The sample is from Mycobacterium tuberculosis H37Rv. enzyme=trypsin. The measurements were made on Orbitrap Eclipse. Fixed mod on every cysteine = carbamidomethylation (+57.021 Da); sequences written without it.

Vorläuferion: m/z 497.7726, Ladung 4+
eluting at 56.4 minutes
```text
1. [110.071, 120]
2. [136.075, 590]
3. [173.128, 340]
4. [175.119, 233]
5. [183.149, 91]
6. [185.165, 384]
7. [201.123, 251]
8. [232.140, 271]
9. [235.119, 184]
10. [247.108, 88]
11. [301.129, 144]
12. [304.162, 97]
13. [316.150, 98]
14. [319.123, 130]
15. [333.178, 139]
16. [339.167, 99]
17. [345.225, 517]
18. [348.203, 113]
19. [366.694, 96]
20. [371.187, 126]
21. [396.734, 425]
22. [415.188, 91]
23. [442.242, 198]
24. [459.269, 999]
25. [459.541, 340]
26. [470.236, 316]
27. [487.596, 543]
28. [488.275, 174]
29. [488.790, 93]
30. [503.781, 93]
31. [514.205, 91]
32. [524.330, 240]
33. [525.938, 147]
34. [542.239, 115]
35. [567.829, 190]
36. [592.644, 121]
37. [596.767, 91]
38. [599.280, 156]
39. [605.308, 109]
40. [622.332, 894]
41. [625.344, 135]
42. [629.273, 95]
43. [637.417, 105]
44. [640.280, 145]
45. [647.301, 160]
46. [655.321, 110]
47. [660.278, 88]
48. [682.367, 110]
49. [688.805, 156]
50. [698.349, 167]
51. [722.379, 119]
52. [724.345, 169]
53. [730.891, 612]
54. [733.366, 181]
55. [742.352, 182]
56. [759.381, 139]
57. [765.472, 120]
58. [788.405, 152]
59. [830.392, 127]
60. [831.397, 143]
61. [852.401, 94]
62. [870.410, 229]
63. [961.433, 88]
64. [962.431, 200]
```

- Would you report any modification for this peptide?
  Yes, the peptide bears deamidation on N11.

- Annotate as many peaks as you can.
  y1 +R 175.119; y3 +GL 345.225; y7^2+ 396.734; y9^2+ +VN(+0.98) 503.781; y10^2+ +K 567.829; y12^2+ +ND 682.367; y13^2+ +P 730.891; y13^3+ 487.596; y14^2+ +D 788.405; y14^3+ 525.938; y16^3+ +SL 592.644; b7-17 722.379; a2 185.165; int. SLD 316.150; imm(H) 110.071

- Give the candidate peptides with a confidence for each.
  #1 LVSLDPNDKVN(+0.98)GRPHGLR [0.98]

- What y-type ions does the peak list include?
  y1, y3, y7, y9, y10, y12, y13, y14 and y16.